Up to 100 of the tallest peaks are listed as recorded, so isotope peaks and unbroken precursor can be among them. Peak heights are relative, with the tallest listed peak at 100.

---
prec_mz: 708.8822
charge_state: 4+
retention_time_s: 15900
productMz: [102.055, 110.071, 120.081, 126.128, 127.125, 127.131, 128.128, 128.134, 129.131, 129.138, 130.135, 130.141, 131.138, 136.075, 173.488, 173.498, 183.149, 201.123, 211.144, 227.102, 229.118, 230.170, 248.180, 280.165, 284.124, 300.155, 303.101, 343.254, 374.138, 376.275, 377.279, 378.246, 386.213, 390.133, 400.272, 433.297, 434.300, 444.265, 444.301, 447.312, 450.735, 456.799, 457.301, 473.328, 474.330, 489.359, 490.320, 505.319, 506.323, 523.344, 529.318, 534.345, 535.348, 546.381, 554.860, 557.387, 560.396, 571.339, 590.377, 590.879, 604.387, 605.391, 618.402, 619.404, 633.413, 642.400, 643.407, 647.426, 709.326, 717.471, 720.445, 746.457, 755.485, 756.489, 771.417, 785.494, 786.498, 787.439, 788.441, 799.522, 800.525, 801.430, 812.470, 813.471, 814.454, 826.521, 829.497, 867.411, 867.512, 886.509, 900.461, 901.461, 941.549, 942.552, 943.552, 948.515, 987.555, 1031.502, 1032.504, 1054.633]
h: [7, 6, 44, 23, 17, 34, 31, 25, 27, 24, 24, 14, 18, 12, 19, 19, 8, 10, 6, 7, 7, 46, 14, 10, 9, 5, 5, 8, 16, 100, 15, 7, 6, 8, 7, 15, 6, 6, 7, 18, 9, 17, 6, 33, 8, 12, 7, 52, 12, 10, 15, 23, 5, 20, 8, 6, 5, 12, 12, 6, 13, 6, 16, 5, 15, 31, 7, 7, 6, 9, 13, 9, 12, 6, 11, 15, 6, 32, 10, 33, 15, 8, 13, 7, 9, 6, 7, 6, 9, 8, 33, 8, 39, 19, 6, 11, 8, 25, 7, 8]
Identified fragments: 376.275 = y1, 505.319 = y2, 618.402 = y3, 746.457 = y4, 948.515 = y6, 400.272 = b2, 529.318 = b3, 642.400 = b4, 755.485 = b5, 826.521 = b6, 941.549 = b7, 1054.633 = b8, 300.155 = LAD internal, 102.055 = Imm-E, 230.170 = cleaved tag, 126.128 = tag reporter, 127.125 = tag reporter, 127.131 = tag reporter, 128.128 = tag reporter, 128.134 = tag reporter, 129.131 = tag reporter, 129.138 = tag reporter, 130.135 = tag reporter, 130.141 = tag reporter, 131.138 = tag reporter, 377.279 = y1 iso1, 506.323 = y2 iso1, 619.404 = y3 iso1, 643.407 = b4 iso1, 756.489 = b5 iso1, 942.552 = b7 iso1, 943.552 = b7 iso2
Candidate: (+229.16)-AVELLADIVQNC(+57.02)SLEDSQIEK(+229.16)
ID confidence: firm, 99%
Modified residues: a TMT 6/10/11-plex tag on the N-terminus, carbamidomethylation on C12 and a TMT 6/10/11-plex tag on K21
Precursor error: +0.2 ppm
Bonds covered: 12 of 20
Precursor neutral mass: 2831.500 Da
Stretches of unproven order: A1-V2, V9-E15, D16-S17
Likely also present: (+229.16)-NVQAEEMVEFSSGLK(+229.16), 3+, precursor 709.38. Ions: 489.359 = y2, 546.381 = y3, 571.339 = b3, 633.413 = y4, 720.445 = y5, 771.417 = b5, 867.512 = y6, 900.461 = b6, 1031.502 = b7

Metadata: The biological source of the sample is Sus scrofa domesticus. Sample details: strain: Large White; material: myocardial tissue. The digestion used trypsin. Note that the data were acquired on Orbitrap Fusion with HCD fragmentation.